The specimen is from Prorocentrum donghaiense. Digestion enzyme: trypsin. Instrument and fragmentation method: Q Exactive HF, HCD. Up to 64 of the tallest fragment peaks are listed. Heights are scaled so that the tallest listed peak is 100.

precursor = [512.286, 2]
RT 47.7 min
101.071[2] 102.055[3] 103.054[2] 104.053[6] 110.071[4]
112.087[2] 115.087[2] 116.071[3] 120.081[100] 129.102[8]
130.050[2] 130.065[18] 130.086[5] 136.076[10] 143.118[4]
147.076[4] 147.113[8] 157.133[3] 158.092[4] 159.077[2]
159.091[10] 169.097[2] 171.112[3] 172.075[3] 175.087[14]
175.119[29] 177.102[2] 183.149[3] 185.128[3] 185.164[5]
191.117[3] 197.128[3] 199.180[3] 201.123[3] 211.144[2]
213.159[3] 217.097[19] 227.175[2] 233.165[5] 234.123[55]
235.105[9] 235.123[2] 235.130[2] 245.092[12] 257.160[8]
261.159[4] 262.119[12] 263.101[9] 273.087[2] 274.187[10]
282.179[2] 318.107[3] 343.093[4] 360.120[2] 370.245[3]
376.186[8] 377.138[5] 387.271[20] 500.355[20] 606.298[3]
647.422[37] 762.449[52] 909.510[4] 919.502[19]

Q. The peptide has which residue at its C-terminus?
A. Arginine, i.e. R.

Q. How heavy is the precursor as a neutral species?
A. Taking the proton mass 1.00728 off the m/z and then multiplying by 2 gives 1022.557 Da.

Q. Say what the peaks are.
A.
- 112.087: imm(R-17)
- 120.081: imm(F)
- 158.092: y1-17
- 175.119: y1
- 185.164: IV-28 internal
- 199.180: LI-28 internal
- 213.159: IV internal
- 227.175: LI internal
- 233.165: FL-28 internal
- 234.123: a2
- 235.105: FD-28 internal
- 245.092: b2-17
- 257.160: y2-17
- 261.159: FL internal
- 262.119: b2
- 263.101: FD internal
- 274.187: y2
- 360.120: b3-17
- 370.245: y3-17
- 376.186: DFL internal
- 387.271: y3
- 500.355: y4
- 647.422: y5
- 762.449: y6
- 909.510: y7

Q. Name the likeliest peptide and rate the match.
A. NFDFLIVR
Probability: 0.99
Competing matches: none found

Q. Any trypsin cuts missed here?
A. It has none.

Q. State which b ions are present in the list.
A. b2.

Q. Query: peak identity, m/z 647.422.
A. The m/z 647.422 peak is y5, meaning the last 5 residues (FLIVR), charge 1+.

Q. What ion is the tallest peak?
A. For m/z 120.081, the assignment is imm(F): the immonium ion of phenylalanine.